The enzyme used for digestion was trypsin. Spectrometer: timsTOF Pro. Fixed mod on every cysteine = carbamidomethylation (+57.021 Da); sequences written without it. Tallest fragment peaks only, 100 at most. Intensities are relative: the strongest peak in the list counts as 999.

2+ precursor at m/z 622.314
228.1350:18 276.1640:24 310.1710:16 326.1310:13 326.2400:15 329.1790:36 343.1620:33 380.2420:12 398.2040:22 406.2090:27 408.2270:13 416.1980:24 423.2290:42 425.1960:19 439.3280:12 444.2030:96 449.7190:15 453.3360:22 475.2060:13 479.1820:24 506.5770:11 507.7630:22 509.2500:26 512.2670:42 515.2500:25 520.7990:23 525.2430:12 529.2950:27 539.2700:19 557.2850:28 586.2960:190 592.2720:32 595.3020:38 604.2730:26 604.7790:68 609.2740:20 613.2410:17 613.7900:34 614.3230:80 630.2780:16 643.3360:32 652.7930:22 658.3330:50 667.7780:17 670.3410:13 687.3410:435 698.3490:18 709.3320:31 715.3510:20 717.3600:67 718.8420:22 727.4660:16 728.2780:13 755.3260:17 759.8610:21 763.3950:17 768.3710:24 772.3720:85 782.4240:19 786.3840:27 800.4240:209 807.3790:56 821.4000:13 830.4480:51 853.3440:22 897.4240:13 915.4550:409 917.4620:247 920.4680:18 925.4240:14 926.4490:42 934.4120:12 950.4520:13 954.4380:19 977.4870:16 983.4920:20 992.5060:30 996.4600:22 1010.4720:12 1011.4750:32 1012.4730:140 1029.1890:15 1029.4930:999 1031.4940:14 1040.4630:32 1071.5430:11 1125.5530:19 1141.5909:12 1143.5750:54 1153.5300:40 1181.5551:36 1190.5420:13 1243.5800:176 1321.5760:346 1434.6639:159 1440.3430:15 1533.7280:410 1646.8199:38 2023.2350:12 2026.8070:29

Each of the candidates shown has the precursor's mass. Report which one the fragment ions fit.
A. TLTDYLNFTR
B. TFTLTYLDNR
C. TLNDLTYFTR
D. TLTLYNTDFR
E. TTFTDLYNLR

TLNDLTYFTR, choice C. Tally of matched b and y ions: 5 for A, 0 for B, 13 for C, 2 for D and 0 for E.

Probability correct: 0.99
Peak assignments: 1029.4930 = y8, 687.3410 = y5, 915.4550 = y7, 800.4240 = y6, 586.2960 = y4, 1012.4730 = y8-NH3, 444.2030 = b4, 658.3330 = b6, 423.2290 = y3, 329.1790 = b3, 613.7900 = precursor-NH3 2+, 1011.4750 = y8-H2O, 557.2850 = b5, 529.2950 = a5, 406.2090 = y3-NH3, 515.2500 = y8 2+, 276.1640 = y2, 782.4240 = y6-H2O, 1125.5530 = y9-NH3, 539.2700 = b5-H2O, 449.7190 = y7-NH3 2+, 821.4000 = b7, 897.4240 = y7-H2O, 950.4520 = b8-H2O